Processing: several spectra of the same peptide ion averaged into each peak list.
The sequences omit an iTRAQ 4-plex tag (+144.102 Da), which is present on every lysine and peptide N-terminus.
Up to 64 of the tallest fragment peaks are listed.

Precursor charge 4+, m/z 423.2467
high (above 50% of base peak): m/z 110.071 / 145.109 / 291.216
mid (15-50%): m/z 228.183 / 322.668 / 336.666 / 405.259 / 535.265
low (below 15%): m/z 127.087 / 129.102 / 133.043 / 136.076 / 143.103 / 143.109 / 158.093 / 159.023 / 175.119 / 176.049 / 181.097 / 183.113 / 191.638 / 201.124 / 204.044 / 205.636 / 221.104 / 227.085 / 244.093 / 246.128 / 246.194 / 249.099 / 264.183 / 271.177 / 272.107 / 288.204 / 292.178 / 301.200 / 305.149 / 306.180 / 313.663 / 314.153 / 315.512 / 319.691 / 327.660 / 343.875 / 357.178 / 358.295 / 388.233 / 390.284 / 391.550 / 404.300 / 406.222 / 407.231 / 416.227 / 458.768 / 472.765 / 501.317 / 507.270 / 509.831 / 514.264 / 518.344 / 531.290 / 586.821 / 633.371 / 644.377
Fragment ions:
mz,ion
110.071,imm(H)
145.109,tag ion
244.093,internal-NE
264.183,a1
291.216,y1
292.178,b1
315.512,b5+++
327.660,b4-H2O++
336.666,b4++
388.233,y2-NH3
391.550,b7+++
405.259,y2
406.222,b2
407.231,b2 iso1
472.765,b5++
501.317,y3-NH3
507.270,a3
509.831,y6++
518.344,y3
535.265,b3
586.821,b7++
633.371,y4
Peptide call: FNEHKIDINK
Est. probability: 99%
Formula: C68[13C]9H124N19[15N]3O20
Calculated mass: 1688.9575 Da
Matched intensity: 64%
Stretches of unproven order: none

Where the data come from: The sample under study is from Plasmodium falciparum. Peptide fragmentation: HCD.